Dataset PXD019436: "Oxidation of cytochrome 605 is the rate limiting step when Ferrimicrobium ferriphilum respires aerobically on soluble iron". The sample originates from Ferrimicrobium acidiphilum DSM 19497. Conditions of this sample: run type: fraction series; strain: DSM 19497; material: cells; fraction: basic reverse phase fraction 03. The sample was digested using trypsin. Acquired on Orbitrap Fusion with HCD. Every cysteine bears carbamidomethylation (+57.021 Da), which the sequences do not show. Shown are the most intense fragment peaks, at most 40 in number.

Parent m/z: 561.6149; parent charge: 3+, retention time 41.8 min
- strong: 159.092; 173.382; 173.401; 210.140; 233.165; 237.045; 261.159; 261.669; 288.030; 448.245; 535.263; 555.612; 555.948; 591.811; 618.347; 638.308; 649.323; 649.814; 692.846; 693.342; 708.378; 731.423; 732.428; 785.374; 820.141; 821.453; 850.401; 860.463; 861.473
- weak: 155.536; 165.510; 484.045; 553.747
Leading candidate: QGLSDLGNLFHYYR 90%
Mods: none
Calculated monoisotopic mass: 1681.8213 Da
Mass error: +1.0 ppm
Matched intensity: 33%
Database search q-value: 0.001
Taxon: Ferrimicrobium acidiphilum
Order not fixed by the main ion series: Q1-L3, G7-N8, L9-F10, H11-R14
Marked peaks:
  638.308 y4
  535.263 y8²⁺
  591.811 y9²⁺
  649.323 y10²⁺
  692.846 y11²⁺
  785.374 b8
  555.612 precursor-H2O³⁺
  555.948 precursor-NH3³⁺